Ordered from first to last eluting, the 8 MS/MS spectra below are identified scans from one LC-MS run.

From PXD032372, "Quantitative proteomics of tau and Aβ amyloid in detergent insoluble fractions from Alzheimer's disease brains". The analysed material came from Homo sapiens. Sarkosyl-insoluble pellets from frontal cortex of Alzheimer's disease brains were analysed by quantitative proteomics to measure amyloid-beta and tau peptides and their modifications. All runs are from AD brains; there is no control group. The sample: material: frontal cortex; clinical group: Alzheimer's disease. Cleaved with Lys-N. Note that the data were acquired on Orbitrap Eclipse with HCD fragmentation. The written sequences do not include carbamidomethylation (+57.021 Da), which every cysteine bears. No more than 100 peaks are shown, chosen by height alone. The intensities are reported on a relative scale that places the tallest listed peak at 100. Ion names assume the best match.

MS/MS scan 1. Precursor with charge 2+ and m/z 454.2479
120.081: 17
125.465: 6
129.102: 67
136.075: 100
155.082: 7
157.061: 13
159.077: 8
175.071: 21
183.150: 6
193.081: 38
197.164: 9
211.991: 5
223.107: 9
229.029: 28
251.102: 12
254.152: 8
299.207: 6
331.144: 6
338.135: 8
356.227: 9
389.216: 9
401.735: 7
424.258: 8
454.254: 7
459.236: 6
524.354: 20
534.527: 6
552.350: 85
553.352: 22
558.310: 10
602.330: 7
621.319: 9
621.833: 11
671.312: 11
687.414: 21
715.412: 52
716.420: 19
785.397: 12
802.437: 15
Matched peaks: 193.081 -> y2; 299.207 -> b3; 356.227 -> b4; 552.350 -> b6; 715.412 -> b7; 802.437 -> b8; 175.071 -> y2-18; 338.135 -> y3-18; 524.354 -> a6; 687.414 -> a7; 155.082 -> int. GP; 223.107 -> int. YS-28; 251.102 -> int. YS; 254.152 -> int. GPV; 136.075 -> imm Y; 553.352 -> b6+i; 716.420 -> b7+i
Sequence: KGIGPVYSS, 0.99

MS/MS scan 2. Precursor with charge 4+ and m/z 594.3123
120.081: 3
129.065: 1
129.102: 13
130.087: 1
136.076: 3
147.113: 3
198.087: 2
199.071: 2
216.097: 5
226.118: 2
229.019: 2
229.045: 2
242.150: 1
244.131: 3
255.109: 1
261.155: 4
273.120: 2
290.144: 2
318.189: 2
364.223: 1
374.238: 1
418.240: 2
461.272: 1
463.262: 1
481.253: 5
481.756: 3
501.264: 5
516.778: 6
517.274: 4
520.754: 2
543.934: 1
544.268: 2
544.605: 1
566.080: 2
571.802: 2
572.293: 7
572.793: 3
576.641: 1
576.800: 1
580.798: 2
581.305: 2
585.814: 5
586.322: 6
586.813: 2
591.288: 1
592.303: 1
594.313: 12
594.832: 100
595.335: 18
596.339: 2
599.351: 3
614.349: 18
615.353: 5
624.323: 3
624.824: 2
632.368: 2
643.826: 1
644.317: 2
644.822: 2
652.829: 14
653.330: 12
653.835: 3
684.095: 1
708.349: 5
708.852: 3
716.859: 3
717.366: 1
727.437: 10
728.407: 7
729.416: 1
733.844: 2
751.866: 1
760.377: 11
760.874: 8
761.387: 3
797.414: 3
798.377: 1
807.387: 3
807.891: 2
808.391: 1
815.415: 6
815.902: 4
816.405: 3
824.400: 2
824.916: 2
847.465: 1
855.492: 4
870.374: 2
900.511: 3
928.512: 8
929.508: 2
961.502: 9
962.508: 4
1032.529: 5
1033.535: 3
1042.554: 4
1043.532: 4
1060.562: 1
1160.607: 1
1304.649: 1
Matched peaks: 290.144 -> y2; 418.240 -> y3; 632.368 -> y5; 847.465 -> y7; 961.502 -> y9; 481.253 -> y9^2; 1032.529 -> y10; 516.778 -> y10^2; 1160.607 -> y11; 580.798 -> y11^2; 624.323 -> y12^2; 1304.649 -> y13; 652.829 -> y13^2; 716.859 -> y14^2; 760.377 -> y15^2; 824.400 -> y16^2; 501.264 -> b5; 614.349 -> b6; 727.437 -> b7; 364.223 -> b7^2; 855.492 -> b8; 273.120 -> y2-17; 571.802 -> y11-18^2; 572.293 -> y11-17^2; 643.826 -> y13-18^2; 644.317 -> y13-17^2; 708.349 -> y14-17^2; 751.866 -> y15-17^2; 815.415 -> y16-18^2; 815.902 -> y16-17^2; 463.262 -> b9-17^2; 594.313 -> precursor^4; 129.065 -> int. AG; 198.087 -> int. QS-18; 216.097 -> int. QS; 226.118 -> int. TAA-18; 242.150 -> int. LQ; 244.131 -> int. TAA; 481.756 -> y9^2+i; 572.793 -> y11-17^2+i; 615.353 -> b6+i; 624.824 -> y12^2+i; 644.822 -> y13-17^2+i; 653.330 -> y13^2+i; 653.835 -> y13^2+2i; 708.852 -> y14-17^2+i; 717.366 -> y14^2+i; 760.874 -> y15^2+i; 816.405 -> y16-17^2+i; 962.508 -> y9+i; 1033.535 -> y10+i
Sequence: KTAAELLQSQGSQAGGSQTLKRD, 0.99

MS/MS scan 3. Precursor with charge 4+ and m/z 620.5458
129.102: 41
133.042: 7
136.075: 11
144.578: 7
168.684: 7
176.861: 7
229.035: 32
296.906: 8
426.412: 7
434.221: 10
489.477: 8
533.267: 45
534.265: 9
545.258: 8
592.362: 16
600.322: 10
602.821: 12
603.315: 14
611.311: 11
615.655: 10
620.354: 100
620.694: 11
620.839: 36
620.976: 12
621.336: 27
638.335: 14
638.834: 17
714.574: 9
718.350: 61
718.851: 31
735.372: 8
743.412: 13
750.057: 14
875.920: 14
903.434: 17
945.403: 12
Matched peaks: 533.267 -> y5; 602.821 -> y11^2; 638.335 -> y12^2; 718.350 -> y13^2; 875.920 -> y16^2; 945.403 -> b8; 133.042 -> imm C(cam); 534.265 -> y5+i; 638.834 -> y12^2+i; 718.851 -> y13^2+i
Sequence: KQCQPSDTVCASVRITDPSSSR, 0.90

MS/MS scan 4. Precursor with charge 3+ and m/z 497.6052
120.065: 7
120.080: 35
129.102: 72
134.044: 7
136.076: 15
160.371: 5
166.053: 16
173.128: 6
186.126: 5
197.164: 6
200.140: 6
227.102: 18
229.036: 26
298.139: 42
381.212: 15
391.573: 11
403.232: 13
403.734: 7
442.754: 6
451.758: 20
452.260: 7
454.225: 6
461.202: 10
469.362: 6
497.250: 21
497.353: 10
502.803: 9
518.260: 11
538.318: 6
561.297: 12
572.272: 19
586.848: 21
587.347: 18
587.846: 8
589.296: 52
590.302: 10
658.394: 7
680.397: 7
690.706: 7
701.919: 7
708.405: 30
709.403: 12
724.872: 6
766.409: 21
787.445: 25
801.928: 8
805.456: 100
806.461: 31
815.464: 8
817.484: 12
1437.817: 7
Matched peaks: 120.065 -> y1; 708.405 -> y6; 805.456 -> y7; 403.232 -> y7^2; 451.758 -> y8^2; 518.260 -> b4; 589.296 -> b5; 787.445 -> y7-18; 442.754 -> y8-18^2; 572.272 -> b5-17; 227.102 -> int. PE; 298.139 -> int. PEA; 381.212 -> int. PPSV; 461.202 -> int. YPEA; 120.080 -> imm F; 136.076 -> imm Y; 403.734 -> y7^2+i; 452.260 -> y8^2+i; 590.302 -> b5+i; 709.403 -> y6+i; 806.461 -> y7+i
Sequence: KYPEAPPSVRFVT, 0.90

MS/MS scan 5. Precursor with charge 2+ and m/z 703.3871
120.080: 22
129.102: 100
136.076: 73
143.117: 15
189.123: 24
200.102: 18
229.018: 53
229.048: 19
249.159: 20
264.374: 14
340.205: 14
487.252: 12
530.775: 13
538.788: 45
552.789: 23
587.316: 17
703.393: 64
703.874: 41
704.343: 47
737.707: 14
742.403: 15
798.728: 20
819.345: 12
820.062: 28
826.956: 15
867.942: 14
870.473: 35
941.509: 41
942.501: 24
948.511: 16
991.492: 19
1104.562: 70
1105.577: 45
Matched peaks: 189.123 -> y2; 742.403 -> b7; 870.473 -> b8; 941.509 -> b9; 1104.562 -> b10; 552.789 -> b10^2; 136.076 -> imm Y
Sequence: KDKGEIAQAYIGL, 0.90

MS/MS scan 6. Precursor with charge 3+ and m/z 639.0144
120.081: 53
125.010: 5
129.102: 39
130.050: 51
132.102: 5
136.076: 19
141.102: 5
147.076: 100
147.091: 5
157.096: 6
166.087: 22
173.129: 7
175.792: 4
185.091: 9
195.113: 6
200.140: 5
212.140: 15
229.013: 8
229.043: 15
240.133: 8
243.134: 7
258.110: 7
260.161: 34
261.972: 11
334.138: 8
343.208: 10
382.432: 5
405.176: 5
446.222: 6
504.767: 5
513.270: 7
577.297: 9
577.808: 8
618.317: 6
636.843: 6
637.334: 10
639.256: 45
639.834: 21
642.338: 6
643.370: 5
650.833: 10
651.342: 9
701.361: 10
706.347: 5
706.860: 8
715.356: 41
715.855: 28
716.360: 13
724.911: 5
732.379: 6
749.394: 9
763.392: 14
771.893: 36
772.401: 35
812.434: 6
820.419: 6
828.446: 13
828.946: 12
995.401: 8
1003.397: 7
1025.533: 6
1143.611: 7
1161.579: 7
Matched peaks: 147.076 -> y1; 260.161 -> y2; 129.102 -> b2^2; 1025.533 -> b10; 513.270 -> b10^2; 577.297 -> b12^2; 650.833 -> b13^2; 715.356 -> b14^2; 771.893 -> b15^2; 828.446 -> b16^2; 130.050 -> y1-17; 243.134 -> y2-17; 637.334 -> b6-17; 706.347 -> b14-18^2; 763.392 -> b15-17^2; 334.138 -> int. GFE; 405.176 -> int. AGFE; 120.081 -> imm F; 715.855 -> b14^2+i; 716.360 -> b14^2+2i; 772.401 -> b15^2+i; 828.946 -> b16^2+i
Sequence: KKDPQGNGTVAGFELLLQ, 0.90

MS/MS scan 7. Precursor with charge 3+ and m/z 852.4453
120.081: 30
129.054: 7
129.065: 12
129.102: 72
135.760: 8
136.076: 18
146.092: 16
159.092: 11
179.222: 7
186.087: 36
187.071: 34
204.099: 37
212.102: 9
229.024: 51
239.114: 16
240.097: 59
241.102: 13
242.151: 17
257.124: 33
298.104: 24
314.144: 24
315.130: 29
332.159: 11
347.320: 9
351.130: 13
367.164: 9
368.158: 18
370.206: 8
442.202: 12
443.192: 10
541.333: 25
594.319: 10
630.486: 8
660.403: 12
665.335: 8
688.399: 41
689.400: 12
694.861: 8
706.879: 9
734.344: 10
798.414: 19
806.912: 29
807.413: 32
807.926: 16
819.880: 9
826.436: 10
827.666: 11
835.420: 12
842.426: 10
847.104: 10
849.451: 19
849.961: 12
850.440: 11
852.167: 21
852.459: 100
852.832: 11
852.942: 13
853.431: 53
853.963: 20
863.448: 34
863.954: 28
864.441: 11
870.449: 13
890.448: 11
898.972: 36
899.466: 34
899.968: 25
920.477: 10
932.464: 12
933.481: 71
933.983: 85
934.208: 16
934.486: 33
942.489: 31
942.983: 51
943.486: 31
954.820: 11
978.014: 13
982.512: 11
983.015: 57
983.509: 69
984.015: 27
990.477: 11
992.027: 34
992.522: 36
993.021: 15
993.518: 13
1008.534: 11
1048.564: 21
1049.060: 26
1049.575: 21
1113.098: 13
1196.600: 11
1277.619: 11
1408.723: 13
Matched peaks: 204.099 -> y2; 332.159 -> y3; 541.333 -> b5; 688.399 -> b6; 806.912 -> b15^2; 863.448 -> b16^2; 898.972 -> b17^2; 942.489 -> b18^2; 992.027 -> b19^2; 1048.564 -> b20^2; 186.087 -> y2-18; 187.071 -> y2-17; 314.144 -> y3-18; 315.130 -> y3-17; 442.202 -> y4-18; 443.192 -> y4-17; 890.448 -> b17-17^2; 933.481 -> b18-18^2; 983.015 -> b19-18^2; 120.081 -> imm F; 689.400 -> b6+i; 807.413 -> b15^2+i; 863.954 -> b16^2+i; 899.466 -> b17^2+i; 899.968 -> b17^2+2i; 933.983 -> b18-18^2+i; 934.486 -> b18-18^2+2i; 942.983 -> b18^2+i; 943.486 -> b18^2+2i; 983.509 -> b19-18^2+i; 984.015 -> b19-18^2+2i; 992.522 -> b19^2+i; 993.021 -> b19^2+2i; 993.518 -> b19^2+3i; 1049.060 -> b20^2+i
Sequence: KALEVFPEFAAAHSNLASVLQQQG, 0.90

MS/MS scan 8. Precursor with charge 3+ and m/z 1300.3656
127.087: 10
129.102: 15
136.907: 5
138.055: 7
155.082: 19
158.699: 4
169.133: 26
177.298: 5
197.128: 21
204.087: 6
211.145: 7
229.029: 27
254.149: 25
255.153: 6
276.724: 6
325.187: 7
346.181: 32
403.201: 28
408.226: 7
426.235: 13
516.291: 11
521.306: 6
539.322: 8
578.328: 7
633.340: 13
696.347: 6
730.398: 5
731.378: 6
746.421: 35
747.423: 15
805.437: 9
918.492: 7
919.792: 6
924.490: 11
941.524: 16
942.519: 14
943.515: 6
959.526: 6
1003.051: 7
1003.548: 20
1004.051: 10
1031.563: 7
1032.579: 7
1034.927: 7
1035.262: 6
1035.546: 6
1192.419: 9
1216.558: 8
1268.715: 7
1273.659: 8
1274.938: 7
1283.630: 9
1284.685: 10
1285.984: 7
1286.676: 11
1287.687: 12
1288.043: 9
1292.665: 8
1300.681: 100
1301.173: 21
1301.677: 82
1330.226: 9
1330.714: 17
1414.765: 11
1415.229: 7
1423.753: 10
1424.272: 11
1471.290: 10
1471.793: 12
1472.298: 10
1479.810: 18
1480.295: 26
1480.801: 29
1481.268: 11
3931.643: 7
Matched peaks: 346.181 -> y3; 403.201 -> y4; 516.291 -> y5; 731.378 -> y7; 941.524 -> y9; 633.340 -> b6; 746.421 -> b7; 1031.563 -> b10; 1003.051 -> b19^2; 1330.226 -> b25^2; 1479.810 -> b28^2; 924.490 -> y9-17; 1414.765 -> b27-17^2; 1471.290 -> b28-17^2; 254.149 -> int. GPV; 325.187 -> int. PLN; 426.235 -> int. PLNT; 539.322 -> int. PLNTL; 255.153 -> int. GPV+i; 747.423 -> b7+i; 942.519 -> y9+i; 943.515 -> y9+2i; 1471.793 -> b28-17^2+i; 1472.298 -> b28-17^2+2i
Sequence: KNSFGVIPSTPLAIHTPLMPNQSIDVSLPLNTLGPVM, 0.90